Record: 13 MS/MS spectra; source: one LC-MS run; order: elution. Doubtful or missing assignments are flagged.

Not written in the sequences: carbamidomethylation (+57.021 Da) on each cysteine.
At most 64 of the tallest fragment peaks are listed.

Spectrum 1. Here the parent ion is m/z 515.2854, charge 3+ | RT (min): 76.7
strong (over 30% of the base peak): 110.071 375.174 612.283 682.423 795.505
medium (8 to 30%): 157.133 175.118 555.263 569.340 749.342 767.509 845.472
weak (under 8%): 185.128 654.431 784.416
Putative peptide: VRLEAIIHGGGHER
P(correct): 90%
Next best: none
Explained intensity: 98% | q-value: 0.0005 | Protein match: Cysteine desulfurase IscS (iscS, Q88PK8) | Organism: Pseudomonas putida
Peak annotations:
110.071	immonium H
157.133	internal-AI-CO
175.118	y1
185.128	internal-AI
375.174	y7(2+)
555.263	y5
569.340	b5
612.283	y6
654.431	a6
682.423	b6
749.342	y7
767.509	a7
795.505	b7

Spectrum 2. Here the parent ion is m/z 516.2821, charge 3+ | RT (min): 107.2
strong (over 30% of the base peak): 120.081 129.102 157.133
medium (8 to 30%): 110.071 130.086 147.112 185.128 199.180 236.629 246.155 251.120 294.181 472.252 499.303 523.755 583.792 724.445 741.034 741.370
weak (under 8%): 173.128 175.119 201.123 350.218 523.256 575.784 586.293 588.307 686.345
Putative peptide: ALLVHLEGQNPEAR
P(correct): 90%
Next best: none
Explained intensity: 28% | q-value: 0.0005 | Protein match: GTPase HflX (hflX, Q88DD4) | Organism: Pseudomonas putida
Peak annotations:
110.071	immonium H
157.133	a2
175.119	y1
185.128	b2
236.629	y4(2+)
246.155	y2
350.218	internal-LVH
472.252	y4
575.784	y10(2+)
586.293	y5

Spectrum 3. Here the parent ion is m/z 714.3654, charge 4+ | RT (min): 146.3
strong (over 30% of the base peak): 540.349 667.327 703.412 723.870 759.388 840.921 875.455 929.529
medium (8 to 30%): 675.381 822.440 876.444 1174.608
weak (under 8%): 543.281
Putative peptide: KGGVVVYPTDSAYALGCQIGDKSAIER
P(correct): 90%
Next best: none
Explained intensity: 89% | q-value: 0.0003 | Protein match: Maturation enzyme (yciO, Q88EG5) | Organism: Pseudomonas putida
Peak annotations:
540.349	b6
543.281	b11-H2O(2+)
667.327	y12(2+)
703.412	b7
723.870	y13(2+)
759.388	y14(2+)
840.921	y15(2+)
875.455	y8
876.444	y16(2+)
1174.608	b12

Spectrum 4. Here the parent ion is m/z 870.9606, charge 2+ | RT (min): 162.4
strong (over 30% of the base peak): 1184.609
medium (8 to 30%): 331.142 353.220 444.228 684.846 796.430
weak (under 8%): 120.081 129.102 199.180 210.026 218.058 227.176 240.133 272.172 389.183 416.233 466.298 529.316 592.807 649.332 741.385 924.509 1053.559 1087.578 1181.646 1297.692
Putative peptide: LLGCIPYQPELNAPR
P(correct): 90%
Next best: none
Explained intensity: 77% | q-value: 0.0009 | Protein match: Phosphate acetyltransferase (pta, Q88PS4) | Organism: Pseudomonas putida
Peak annotations:
199.180	a2
218.058	internal-GC
227.176	b2
272.172	y2
331.142	internal-LGC
389.183	internal-PYQ
416.233	a4
444.228	b4
592.807	y10(2+)
796.430	y7
1184.609	y10
1297.692	y11

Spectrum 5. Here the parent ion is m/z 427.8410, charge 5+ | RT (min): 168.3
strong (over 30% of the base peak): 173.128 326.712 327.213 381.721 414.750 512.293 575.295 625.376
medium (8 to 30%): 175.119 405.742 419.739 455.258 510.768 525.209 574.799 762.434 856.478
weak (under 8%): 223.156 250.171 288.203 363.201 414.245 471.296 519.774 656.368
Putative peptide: RKELESLLQEFHISHIR
P(correct): 99%
Next best: none
Explained intensity: 60% | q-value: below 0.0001 | Protein match: Lipopolysaccharide export system ATP-binding protein LptB (lptB, Q88P99) | Organism: Pseudomonas putida
Peak annotations:
175.119	y1
288.203	y2
363.201	b6-H2O(2+)
381.721	y6(2+)
414.245	b3
419.739	b7-H2O(2+)
455.258	y7(2+)
510.768	y8-H2O(2+)
512.293	y4
519.774	y8(2+)
574.799	y9-H2O(2+)
575.295	y9-NH3(2+)
625.376	y5
656.368	b5
762.434	y6
856.478	b7

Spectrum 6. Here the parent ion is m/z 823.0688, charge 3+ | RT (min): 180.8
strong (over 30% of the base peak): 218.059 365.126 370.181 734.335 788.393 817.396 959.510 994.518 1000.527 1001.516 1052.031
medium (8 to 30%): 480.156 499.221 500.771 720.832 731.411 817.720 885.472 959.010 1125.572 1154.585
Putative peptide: CGFDAFAIRADKDPEDALQSLK
P(correct): 90%
Next best: none
Explained intensity: 64% | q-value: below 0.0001 | Protein match: DUF934 domain-containing protein (PP_2370, Q88KC0) | Organism: Pseudomonas putida
Peak annotations:
218.059	b2
365.126	b3
480.156	b4
500.771	y9(2+)
734.335	b13(2+)
817.396	precursor-NH3(3+)
885.472	y16(2+)
959.010	y17(2+)
994.518	y18(2+)
1000.527	y9
1052.031	y19(2+)
1125.572	y20(2+)

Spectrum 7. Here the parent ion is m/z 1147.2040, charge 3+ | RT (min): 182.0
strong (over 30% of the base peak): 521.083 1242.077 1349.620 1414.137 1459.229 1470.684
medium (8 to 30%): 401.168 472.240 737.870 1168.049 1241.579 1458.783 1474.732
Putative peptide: VEDGVLESEFSGNLTEVCPTGVFTDKTHSER
P(correct): 60%
Next best: none of these [40%]
Peak annotations:
401.168	b4
737.870	y13(2+)
1168.049	y21(2+)
1241.579	y22(2+)
1242.077	y22(2+) 13C
1349.620	y24(2+)
1414.137	y25(2+)
1470.684	y26(2+)
1474.732	y13

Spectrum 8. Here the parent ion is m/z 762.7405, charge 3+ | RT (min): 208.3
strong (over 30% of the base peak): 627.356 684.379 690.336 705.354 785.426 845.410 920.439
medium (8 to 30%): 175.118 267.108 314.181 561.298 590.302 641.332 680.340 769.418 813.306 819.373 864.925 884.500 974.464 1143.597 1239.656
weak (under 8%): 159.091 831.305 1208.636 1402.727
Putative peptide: [-17.0265]-QLKPVCVLGFGGYVTGPGGVAAR
P(correct): 65%
Next best: [-17.0265]-QLKPVCVIGFGGYVTGPGGVAAR [25%]
Peak annotations under the best match:
175.118	y1
314.181	y7(2+)
627.356	y7
684.379	y8
785.426	y9
884.500	y10
1143.597	y13-H2O
1239.656	b12
1402.727	b13

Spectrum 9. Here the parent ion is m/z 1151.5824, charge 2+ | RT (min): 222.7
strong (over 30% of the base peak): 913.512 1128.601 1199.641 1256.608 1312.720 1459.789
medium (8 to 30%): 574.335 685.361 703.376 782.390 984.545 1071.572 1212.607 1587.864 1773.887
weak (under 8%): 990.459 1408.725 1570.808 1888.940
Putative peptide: ALSAADGEQFLAGSAPLEGWIAK
P(correct): 90%
Next best: none
Explained intensity: 87% | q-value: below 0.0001 | Protein match: Gluconate 2-dehydrogenase cytochrome c subunit (PP_3382, Q88HH6) | Organism: Pseudomonas putida
Peak annotations:
574.335	y5
685.361	y6-H2O
703.376	y6
913.512	y8
984.545	y9
990.459	b10
1071.572	y10
1128.601	y11
1199.641	y12
1312.720	y13
1459.789	y14
1570.808	y15-NH3
1587.864	y15
1773.887	y17
1888.940	y18

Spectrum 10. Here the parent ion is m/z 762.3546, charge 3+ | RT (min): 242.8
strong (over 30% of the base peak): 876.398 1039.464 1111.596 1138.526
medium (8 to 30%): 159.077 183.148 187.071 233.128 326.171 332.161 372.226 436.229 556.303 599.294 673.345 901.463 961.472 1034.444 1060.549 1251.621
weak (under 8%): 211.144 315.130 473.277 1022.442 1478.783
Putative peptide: DAQSDVSPYALVYNYYFNR
P(correct): 90%
Next best: none
Explained intensity: 55% | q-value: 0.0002 | Protein match: LPS-assembly protein LptD (lptD, A5VXJ8) | Organism: Pseudomonas putida
Peak annotations:
159.077	a2
187.071	b2
315.130	b3
332.161	internal-PYA
436.229	y3
599.294	y4
876.398	y6
1022.442	y7-NH3
1034.444	b10
1039.464	y7
1138.526	y8
1251.621	y9

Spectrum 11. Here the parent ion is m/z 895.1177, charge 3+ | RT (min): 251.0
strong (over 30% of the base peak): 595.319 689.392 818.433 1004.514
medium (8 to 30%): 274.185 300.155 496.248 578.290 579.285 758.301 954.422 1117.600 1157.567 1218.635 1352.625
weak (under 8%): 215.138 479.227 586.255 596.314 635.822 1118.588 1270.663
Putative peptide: NPNGLVPMLEDGDLTLWESNTIVR
P(correct): 90%
Next best: none
Explained intensity: 77% | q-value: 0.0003 | Protein match: Glutathione S-transferase reducing arsenate to arsenite (gstB, Q88LN5) | Organism: Pseudomonas putida
Peak annotations:
215.138	internal-LT
274.185	y2
479.227	b5-NH3
496.248	b5
578.290	b6-NH3
586.255	internal-PMLED
595.319	b6
689.392	y6
818.433	y7
1004.514	y8
1117.600	y9
1218.635	y10
1352.625	b13

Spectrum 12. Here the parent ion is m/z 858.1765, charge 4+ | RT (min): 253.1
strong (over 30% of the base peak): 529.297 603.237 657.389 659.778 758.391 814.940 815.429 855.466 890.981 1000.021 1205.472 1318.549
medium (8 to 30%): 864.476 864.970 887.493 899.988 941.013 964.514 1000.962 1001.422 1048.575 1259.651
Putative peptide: YASASHESGDAELIAEAVLNAADSAVMVKPDVAK
P(correct): 90%
Next best: none
Explained intensity: 86% | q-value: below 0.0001 | Protein match: Glycosyl transferase (PP_1786, Q88LZ0) | Organism: Pseudomonas putida
Peak annotations:
529.297	y5
603.237	b12(2+)
657.389	y6
659.778	b13(2+)
758.391	y15(2+)
814.940	y16(2+)
855.466	y17-H2O(2+)
864.476	y17(2+)
887.493	y8
890.981	y18-H2O(2+)
899.988	y18(2+)
964.514	y19(2+)
1000.021	y20(2+)
1205.472	b12
1259.651	y12
1318.549	b13

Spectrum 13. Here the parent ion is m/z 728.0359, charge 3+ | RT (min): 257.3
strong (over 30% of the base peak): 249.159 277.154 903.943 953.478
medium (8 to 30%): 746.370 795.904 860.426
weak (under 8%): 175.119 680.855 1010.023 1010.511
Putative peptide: YLVSEVMQSMEQRLEALR
P(correct): 90%
Next best: none
Explained intensity: 99% | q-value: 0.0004 | Protein match: Probable malate:quinone oxidoreductase 1 (mqo1, Q88PU7) | Organism: Pseudomonas putida
Peak annotations:
175.119	y1
249.159	a2
277.154	b2
680.855	y11(2+)
746.370	y12(2+)
795.904	y13(2+)
860.426	y14(2+)
903.943	y15(2+)
953.478	y16(2+)
1010.023	y17(2+)

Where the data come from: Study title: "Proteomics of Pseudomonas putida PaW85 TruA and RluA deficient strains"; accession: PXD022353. Sample organism: Pseudomonas putida KT2440. Sample details: strain: PaW85 (KT2440 isogenic); material: whole cells; genotype: truA deletion; medium: M9 glucose + casamino acids; time: mid-log phase. Digestion was done with trypsin. MS used: LTQ Orbitrap XL.